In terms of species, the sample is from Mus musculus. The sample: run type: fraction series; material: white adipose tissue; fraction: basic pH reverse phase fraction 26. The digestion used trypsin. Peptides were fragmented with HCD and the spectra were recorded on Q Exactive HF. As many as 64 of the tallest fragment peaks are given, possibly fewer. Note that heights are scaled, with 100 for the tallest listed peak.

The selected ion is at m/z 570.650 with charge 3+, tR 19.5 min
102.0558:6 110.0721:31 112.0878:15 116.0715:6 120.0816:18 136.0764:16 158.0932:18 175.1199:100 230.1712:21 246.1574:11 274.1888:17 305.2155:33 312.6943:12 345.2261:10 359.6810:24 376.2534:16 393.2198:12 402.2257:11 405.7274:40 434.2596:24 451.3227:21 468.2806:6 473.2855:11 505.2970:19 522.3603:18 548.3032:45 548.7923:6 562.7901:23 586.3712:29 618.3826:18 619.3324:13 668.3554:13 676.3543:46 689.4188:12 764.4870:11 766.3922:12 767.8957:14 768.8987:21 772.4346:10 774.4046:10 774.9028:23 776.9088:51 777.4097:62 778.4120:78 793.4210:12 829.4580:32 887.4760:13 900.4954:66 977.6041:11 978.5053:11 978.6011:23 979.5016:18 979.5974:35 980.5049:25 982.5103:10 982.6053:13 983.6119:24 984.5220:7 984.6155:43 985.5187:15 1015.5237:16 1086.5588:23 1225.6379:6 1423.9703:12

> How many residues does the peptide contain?
The peptide is 13 residues long.

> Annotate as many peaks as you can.
175.12 -> y1; 246.16 -> y2; 473.29 -> y4; 586.37 -> y5; 772.43 -> y7; 829.46 -> y8; 900.50 -> y9; 1015.52 -> y10; 1086.56 -> y11; 468.28 -> b1; 312.69 -> b2++; 405.73 -> b4++; 562.79 -> b8++; 619.33 -> b9++; 676.35 -> b10++; 158.09 -> y1-NH3; 1225.64 -> y12-NH3; 793.42 -> b4-NH3; 978.51 -> b7-NH3; 102.06 -> imm. E; 112.09 -> imm. R-NH3; 136.08 -> imm. Y; 305.22 -> tag ion

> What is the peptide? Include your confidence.
[+304.2071]-YRADAGGELNLAR
Confidence in the match: 99%

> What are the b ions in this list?
b1, b2, b4, b8, b9 and b10.

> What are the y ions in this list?
y1, y2, y4, y5, y7, y8, y9, y10 and y11.

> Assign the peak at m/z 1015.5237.
The peak at m/z 1015.5237 is assigned to y10, which represents the last 10 residues (DAGGELNLAR), charge 1+.